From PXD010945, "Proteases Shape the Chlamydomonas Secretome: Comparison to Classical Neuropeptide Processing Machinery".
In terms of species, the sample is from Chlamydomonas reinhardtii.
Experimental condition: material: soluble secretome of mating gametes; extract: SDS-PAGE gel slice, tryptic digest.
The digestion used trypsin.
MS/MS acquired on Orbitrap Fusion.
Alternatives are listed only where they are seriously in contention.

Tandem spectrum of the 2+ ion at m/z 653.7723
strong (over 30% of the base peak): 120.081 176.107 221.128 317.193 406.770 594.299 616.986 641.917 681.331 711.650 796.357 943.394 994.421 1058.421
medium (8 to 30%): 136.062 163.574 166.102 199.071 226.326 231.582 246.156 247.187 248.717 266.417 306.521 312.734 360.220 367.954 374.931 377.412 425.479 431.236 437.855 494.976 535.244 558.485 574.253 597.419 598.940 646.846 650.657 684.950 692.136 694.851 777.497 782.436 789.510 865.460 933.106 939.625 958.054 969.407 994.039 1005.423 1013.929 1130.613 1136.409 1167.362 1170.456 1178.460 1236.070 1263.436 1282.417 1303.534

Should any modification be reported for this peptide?
Yes, modified as follows: oxidation on M4.

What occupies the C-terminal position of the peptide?
The residue is arginine (R).

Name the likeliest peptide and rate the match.
1. FTDM(+15.99)DSYNAAR [99%]

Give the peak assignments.
120.08 imm F; 221.13 a2; 246.16 y2; 317.19 y3; 431.24 y4; 594.30 y5; 681.33 y6; 796.36 y7; 943.39 y8; 994.42 y9-CH4SO; 1058.42 y9

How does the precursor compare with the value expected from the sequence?
Compared with the calculated m/z (653.7721), the error amounts to +0.4 ppm.